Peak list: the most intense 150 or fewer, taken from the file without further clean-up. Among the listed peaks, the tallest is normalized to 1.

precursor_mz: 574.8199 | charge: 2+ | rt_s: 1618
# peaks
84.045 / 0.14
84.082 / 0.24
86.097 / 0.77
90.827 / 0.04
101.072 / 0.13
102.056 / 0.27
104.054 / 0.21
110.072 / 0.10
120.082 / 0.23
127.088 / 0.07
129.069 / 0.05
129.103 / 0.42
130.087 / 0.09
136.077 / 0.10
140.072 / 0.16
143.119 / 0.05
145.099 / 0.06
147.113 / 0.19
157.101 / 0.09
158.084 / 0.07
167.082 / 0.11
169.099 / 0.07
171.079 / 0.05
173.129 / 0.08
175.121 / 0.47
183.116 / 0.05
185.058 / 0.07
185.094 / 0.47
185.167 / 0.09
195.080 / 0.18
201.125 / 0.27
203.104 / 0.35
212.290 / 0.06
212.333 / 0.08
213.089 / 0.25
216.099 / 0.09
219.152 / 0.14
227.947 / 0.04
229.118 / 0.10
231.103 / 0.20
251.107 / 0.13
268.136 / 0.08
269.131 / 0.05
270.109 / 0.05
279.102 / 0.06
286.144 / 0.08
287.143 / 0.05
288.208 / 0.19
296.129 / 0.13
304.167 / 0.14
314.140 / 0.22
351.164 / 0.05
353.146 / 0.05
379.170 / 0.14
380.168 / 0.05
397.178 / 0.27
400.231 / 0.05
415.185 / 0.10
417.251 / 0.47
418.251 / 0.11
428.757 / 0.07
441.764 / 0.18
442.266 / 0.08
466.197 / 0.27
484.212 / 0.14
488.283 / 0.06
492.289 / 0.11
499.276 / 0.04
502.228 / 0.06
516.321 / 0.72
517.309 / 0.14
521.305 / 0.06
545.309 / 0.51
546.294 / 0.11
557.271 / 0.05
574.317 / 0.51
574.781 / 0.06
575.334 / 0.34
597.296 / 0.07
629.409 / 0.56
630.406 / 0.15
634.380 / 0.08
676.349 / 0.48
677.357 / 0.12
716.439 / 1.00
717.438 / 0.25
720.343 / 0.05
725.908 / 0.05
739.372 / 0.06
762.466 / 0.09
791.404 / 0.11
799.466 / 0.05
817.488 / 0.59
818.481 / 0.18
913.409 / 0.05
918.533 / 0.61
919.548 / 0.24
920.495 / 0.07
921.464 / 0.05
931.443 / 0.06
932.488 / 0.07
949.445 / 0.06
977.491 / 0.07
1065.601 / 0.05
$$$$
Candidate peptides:
  ETTTSLVLER	0.99
Error: +14.6 ppm
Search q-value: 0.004
Source protein: Single-stranded DNA-binding protein, mitochondrial (SSBP1, Q04837)
Species: Homo sapiens
Precursor neutral mass: 1147.625 Da
Cleavage: one end was not made by the enzyme
Order not shown by the fragments: E1-T2
Peaks accounted for: 84.045 [immonium E-H2O], 86.097 [immonium L/I], 102.056 [a(1)+], 173.129 [internal SL-CO], 175.121 [y(1)+], 183.116 [internal SL-H2O], 201.125 [internal SL], 203.104 [a(2)+], 213.089 [b(2)-H2O+], 231.103 [b(2)+], 304.167 [y(2)+], 314.140 [b(3)-H2O+], 415.185 [b(4)-H2O+], 417.251 [y(3)+], 418.251 [y(3)+ iso1], 516.321 [y(4)+], 629.409 [y(5)+], 716.439 [y(6)+], 717.438 [y(6)+ iso1], 817.488 [y(7)+], 918.533 [y(8)+]

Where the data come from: The sample is from Homo sapiens. Experimental condition: strain: HK-2; material: cells. Proteolytic enzyme: trypsin. Instrument and fragmentation method: Q Exactive, HCD.